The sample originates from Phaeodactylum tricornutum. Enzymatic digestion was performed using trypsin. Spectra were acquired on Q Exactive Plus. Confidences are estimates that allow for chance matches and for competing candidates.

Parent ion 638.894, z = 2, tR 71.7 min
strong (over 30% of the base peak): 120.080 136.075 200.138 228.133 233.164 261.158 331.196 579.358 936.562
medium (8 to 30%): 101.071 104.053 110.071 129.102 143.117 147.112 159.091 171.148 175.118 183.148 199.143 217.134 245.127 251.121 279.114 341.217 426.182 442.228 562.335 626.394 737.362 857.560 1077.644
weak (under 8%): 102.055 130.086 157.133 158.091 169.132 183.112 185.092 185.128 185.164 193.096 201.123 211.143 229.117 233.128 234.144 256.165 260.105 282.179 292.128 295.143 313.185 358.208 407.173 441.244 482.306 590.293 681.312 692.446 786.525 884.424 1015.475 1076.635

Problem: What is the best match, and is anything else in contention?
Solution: NLIPFIPPPLR - 0.99

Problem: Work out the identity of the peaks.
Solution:
175.118: y1
482.306: y4
579.358: y5
692.446: y6
936.562: y8
228.133: b2
341.217: b3
158.091: y1-NH3
562.335: y5-NH3
200.138: a2
358.208: internal IPF
120.080: imm. F

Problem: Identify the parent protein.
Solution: Methyltransferase type 11 domain-containing protein (PTTT1_LOCUS7345, A0A8J9SPL4), residues 160 to 170.

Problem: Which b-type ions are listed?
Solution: b2 and b3.

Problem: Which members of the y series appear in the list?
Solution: y1, y4, y5, y6 and y8.